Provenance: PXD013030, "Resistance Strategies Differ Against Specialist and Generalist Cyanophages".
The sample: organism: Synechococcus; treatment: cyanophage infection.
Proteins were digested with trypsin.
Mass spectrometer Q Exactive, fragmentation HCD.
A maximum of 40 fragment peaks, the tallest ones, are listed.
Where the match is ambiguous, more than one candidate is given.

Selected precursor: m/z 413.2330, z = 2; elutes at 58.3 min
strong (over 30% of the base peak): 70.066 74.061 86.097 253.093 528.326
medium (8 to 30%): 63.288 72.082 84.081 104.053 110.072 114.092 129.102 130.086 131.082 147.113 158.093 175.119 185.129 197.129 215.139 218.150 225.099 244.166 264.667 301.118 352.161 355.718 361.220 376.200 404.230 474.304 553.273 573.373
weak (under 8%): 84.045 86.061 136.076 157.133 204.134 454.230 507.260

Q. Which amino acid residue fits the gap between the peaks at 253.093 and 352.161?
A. The spacing comes out at 99.068. That corresponds to valine (V), residue mass 99.068.

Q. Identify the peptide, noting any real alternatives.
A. DHVLSVR, probability 0.95

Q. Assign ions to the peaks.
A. imm. L/I 86.097; b2 253.093; y5 573.373; y4 474.304; y1 175.119; imm. V 72.082; b3 352.161; imm. H 110.072; y6²⁺ 355.718; a2 225.099; prec-H2O²⁺ 404.230; y1-NH3 158.093; y3 361.220

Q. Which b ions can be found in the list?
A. b2 and b3.

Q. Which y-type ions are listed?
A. y1, y3, y4, y5 and y6.

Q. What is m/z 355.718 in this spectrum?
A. The identity of the m/z 355.718 peak is y6²⁺: the last 6 residues (HVLSVR), charge 2+.

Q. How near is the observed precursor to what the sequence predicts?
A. The computed m/z is 413.2325; the error is therefore +1.2 ppm.